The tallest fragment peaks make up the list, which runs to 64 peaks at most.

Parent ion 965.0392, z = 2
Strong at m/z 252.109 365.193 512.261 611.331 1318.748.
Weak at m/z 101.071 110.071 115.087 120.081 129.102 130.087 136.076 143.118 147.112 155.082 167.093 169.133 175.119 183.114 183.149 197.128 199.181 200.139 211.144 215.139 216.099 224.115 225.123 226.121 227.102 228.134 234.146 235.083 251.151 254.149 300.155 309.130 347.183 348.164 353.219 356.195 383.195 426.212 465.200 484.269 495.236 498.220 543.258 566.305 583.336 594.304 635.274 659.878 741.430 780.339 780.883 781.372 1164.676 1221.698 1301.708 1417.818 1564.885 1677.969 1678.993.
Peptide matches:
1. NHLFVPGPVNIPEQVLR 99%
Modified residues: none; Precursor error: +0.3 ppm; Matched intensity: 78%; Bonds covered: 8 of 16; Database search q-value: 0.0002; Order not fixed by the main ion series: N1-H2, P8-I11, P12-L16
Interpreted peaks: Imm-Q (101.07); Imm-H (110.07); Imm-F (120.08); int. PG (155.08); int. VP-CO (169.13); y1 (175.12); int. IP-CO (183.15); int. VP (197.13); int. NI-CO (200.14); int. IP (211.14); a2 (224.12); int. PE (227.10); int. NI (228.13); b2-NH3 (235.08); int. HL (251.15); b2 (252.11); int. VPG (254.15); b3-H2O (347.18); b3-NH3 (348.16); b3 (365.19); a4 (484.27); b4-NH3 (495.24); b4 (512.26); a5 (583.34); b5-NH3 (594.30); b5 (611.33); y12++ (659.88); y6 (741.43); y10 (1164.68); y11 (1221.70); y12 (1318.75); y13 (1417.82); y14 (1564.89); y15 (1677.97)

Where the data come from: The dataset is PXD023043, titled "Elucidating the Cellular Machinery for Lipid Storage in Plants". The sample was sourced from Nicotiana benthamiana. Leaf lysate GFP-Trap affinity capture, SDS elution, stacking-gel concentration, reduction/alkylation, in-gel trypsin digestion; nanoLC (EASY-nLC 1000, PepMap C18) MS/MS on Q Exactive. The sample: material: leaf GFP affinity capture eluate; extract: GFP-Trap pull-down, in-gel trypsin digest. Digestion of the proteins employed trypsin. Acquired on Q Exactive.